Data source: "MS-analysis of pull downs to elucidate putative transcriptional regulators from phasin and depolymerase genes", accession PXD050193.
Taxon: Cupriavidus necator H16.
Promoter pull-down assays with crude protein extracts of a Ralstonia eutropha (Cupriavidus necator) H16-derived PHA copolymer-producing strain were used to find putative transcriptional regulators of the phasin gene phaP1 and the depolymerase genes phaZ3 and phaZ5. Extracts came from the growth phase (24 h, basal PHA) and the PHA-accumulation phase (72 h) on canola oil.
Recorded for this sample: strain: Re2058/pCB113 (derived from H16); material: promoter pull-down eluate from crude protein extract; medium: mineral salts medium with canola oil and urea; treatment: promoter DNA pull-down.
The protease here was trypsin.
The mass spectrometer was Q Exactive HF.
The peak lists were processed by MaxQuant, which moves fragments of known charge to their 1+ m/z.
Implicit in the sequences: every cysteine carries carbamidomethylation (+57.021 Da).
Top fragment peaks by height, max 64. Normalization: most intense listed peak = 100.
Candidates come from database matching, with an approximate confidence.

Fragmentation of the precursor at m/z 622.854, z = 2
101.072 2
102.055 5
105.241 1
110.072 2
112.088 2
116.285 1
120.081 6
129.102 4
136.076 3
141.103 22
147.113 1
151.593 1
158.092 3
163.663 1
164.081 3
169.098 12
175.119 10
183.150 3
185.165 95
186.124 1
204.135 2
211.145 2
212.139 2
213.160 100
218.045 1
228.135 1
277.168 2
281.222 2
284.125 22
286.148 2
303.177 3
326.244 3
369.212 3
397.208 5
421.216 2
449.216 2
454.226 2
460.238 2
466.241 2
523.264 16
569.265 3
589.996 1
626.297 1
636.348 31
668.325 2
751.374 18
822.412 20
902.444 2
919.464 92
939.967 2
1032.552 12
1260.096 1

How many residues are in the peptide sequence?
Length: 12 residues.

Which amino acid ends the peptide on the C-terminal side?
Arginine, R.

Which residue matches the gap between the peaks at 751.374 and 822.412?
That is a gap of 71.038, so it matches alanine (A) (residue mass 71.037).

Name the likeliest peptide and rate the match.
LVIPADLGYGAR
Chance of being right: 0.99

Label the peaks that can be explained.
* 112.088 = immonium R-17
* 136.076 = immonium Y
* 141.103 = int. PA-28
* 158.092 = y1-17
* 169.098 = int. PA
* 175.119 = y1
* 183.150 = int. IP-28
* 185.165 = a2
* 211.145 = int. IP
* 213.160 = b2
* 284.125 = int. PAD
* 286.148 = y3-17
* 303.177 = y3
* 326.244 = b3
* 397.208 = int. IPAD
* 449.216 = y4-17
* 460.238 = y9^2
* 466.241 = y4
* 523.264 = y5
* 636.348 = y6
* 751.374 = y7
* 822.412 = y8
* 902.444 = y9-17
* 919.464 = y9
* 1032.552 = y10

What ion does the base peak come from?
Assignment for m/z 213.160: b2, i.e. the first 2 residues (LV), charge 1+.

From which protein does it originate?
Peptidyl-prolyl cis-trans isomerase (H16_A2790, Q0K802), residues 83 to 94.

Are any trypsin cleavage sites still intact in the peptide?
No, none.